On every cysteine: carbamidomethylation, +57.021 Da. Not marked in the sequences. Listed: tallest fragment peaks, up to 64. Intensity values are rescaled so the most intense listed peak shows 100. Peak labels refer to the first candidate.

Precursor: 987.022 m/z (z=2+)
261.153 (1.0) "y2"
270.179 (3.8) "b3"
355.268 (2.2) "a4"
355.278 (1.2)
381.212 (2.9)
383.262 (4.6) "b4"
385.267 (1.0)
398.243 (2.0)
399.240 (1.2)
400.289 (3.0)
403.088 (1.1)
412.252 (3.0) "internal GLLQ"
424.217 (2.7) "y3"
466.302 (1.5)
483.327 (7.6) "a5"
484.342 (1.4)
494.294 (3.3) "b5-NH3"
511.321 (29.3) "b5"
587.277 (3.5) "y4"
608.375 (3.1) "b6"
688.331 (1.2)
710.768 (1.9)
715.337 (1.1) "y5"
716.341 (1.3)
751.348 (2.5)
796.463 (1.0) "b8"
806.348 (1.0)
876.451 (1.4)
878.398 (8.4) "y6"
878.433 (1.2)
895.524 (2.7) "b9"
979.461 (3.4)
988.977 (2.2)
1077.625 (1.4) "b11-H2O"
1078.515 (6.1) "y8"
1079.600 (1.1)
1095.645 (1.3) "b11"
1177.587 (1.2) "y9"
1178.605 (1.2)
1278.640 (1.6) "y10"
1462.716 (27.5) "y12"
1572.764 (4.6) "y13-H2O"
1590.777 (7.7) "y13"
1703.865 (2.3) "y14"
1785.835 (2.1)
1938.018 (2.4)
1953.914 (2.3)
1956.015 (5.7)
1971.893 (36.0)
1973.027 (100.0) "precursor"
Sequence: VGLLQPSTVTVYQYYNK
Chance of being right: 99%
Elemental formula: C92H141N21O27; Explained intensity: 74%; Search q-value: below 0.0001; Precursor neutral mass: 1972.029 Da; Residues the ladder does not order: V1-L3, T10-V11, N16-K17

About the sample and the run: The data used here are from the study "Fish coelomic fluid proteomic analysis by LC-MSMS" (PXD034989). The peptides result from digestion with trypsin. Data acquired on timsTOF Pro.